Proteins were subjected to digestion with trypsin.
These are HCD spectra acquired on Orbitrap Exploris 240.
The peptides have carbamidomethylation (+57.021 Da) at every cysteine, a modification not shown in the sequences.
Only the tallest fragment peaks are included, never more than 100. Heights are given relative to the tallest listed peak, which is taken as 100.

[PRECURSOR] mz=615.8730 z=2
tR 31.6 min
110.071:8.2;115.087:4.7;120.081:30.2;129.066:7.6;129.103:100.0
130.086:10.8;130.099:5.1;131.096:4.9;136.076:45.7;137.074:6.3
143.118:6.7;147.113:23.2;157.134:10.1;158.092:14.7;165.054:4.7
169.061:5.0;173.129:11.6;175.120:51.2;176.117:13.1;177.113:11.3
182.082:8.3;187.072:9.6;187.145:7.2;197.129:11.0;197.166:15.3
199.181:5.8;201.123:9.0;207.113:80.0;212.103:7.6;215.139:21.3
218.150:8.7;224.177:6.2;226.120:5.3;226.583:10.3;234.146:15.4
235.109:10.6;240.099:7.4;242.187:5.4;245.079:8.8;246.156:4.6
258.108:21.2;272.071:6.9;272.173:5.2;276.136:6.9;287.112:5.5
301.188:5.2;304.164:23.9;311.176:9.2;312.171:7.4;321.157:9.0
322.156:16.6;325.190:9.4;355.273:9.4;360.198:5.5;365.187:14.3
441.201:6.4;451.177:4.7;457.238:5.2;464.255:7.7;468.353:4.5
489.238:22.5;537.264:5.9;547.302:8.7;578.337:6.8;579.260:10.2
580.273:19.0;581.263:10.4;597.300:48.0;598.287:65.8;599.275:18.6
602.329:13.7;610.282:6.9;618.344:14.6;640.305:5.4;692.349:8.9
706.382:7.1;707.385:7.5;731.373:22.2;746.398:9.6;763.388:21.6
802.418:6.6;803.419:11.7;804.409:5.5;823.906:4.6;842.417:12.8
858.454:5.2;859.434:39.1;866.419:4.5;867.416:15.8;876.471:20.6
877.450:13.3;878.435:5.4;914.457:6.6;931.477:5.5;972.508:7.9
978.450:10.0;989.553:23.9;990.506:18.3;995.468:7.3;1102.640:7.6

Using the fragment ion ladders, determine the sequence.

Precursor at m/z 615.8730 and 2+, hence neutral mass 1229.731 Da.

The y series goes from the C-terminus, and its starting value is water plus a proton (19.018):
y1 147.113: +128.095 = K
y2 234.146: +87.033 = S
y 579.260: +345.114 = residues left unassigned
y 692.349: +113.089 = L/I
y 763.388: +71.039 = A
y 876.471: +113.083 = L/I
y 989.553: +113.082 = L/I
y 1102.640: +113.087 = L/I
Mass difference, last y ion to MH+: 128.10 = K

b series (read from the N-terminus; start 1.007, a proton):
b2 242.187: +241.180 = a gap, perhaps K + L/I
b3 355.273: +113.086 = L/I
b4 468.353: +113.080 = L/I

Combined: KLLLAL{345.114}SK. These steps give only the mass of each gap. Any L could be I.

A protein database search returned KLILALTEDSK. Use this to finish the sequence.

- TED: calculated 345.117, observed 345.114
Whole peptide: calculated 1229.723 Da, measured 1229.731.

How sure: 0.99
Identified fragments: y1 = 147.113, y2 = 234.146, y5 = 579.260, y6 = 692.349, y7 = 763.388, y8 = 876.471, y9 = 989.553, y10 = 1102.640, b2 = 242.187, b3 = 355.273, b4 = 468.353, y1-H2O = 129.103, y1-NH3 = 130.086, y8-H2O = 858.454, y8-NH3 = 859.434, b2-H2O = 224.177
Probable co-eluting peptide: SFQCELVM[Oxidation]AK/2 at m/z 614.79, with y2 = 218.150, b2 = 235.109, y3 = 365.187, y4 = 464.255, y6 = 706.382, y7 = 866.419